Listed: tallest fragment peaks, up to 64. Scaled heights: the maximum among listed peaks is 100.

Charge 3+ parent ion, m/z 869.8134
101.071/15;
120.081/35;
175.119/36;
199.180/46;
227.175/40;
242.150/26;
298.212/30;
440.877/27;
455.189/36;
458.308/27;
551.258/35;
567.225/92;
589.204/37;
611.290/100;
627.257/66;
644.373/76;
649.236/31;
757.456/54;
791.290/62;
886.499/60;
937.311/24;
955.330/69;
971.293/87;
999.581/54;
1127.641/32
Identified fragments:
ion	m/z
imm(Q)	101.071
y1+	175.119
a2+	199.180
b2+	227.175
b3+	298.212
y4+	458.308
y6+	644.373
y7+	757.456
y8+	886.499
y9+	999.581
y10+	1127.641
Plausible peptides:
* LLAAAC[Carbamidomethyl]QLQLNGNLQLELGEVLAR - 0.90
Mods: carbamidomethylation on C6 | Calculated mass: 2606.4214 Da | Error: -1.2 ppm | Bond coverage: 9 of 23 | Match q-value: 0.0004 | From protein: Fatty acid synthase (Fasn, P12785) | Taxon: Rattus norvegicus

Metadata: In terms of species, the sample is from Rattus norvegicus. Sample details: method: nanoLC-MS/MS, data-dependent acquisition, label-free. enzyme=trypsin.